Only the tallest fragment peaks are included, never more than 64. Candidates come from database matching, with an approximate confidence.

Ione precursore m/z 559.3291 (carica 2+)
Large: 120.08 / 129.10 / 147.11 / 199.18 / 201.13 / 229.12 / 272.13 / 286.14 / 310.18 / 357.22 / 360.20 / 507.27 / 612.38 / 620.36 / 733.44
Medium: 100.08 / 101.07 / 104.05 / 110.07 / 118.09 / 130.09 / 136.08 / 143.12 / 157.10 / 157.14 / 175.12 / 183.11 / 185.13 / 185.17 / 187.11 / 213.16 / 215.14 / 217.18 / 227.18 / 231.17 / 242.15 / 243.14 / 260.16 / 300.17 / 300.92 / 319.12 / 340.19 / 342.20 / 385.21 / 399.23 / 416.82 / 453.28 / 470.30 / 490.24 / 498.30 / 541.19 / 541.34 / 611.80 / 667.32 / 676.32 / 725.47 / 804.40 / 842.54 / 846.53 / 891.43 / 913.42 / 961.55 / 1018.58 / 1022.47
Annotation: 120.08 [Imm-F], 129.10 [a2], 157.10 [b2], 175.12 [y1], 199.18 [int. LL-CO], 201.13 [int. DL-CO], 227.18 [int. LL], 229.12 [int. DL], 272.13 [b3], 286.14 [int. GDL], 342.20 [int. DLL], 357.22 [a4], 360.20 [y4], 385.21 [b4], 399.23 [int. GDLL], 470.30 [a5], 490.24 [y5-NH3], 498.30 [b5], 507.27 [y5], 620.36 [y6], 733.44 [y7], 846.53 [y8], 961.55 [y9], 1018.58 [y10]
Proposed peptide: VGDLLLFGAGR
Match confidence: 99%
Calculated mass: 1116.6291 Da
Precursor error: +13.0 ppm
Matched intensity: 60%
Cleavages seen: 8 of 10
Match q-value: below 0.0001

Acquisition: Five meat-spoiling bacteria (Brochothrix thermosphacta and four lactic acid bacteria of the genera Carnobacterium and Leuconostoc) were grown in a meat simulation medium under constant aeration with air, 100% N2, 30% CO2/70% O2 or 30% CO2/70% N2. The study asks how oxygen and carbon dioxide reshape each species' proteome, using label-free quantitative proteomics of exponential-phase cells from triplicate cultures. Recorded for this sample: material: bacterial cells; medium: meat simulation medium; time: exponential growth phase. Protease: trypsin. Spectra were acquired by HCD fragmentation; the instrument was Q Exactive HF-X.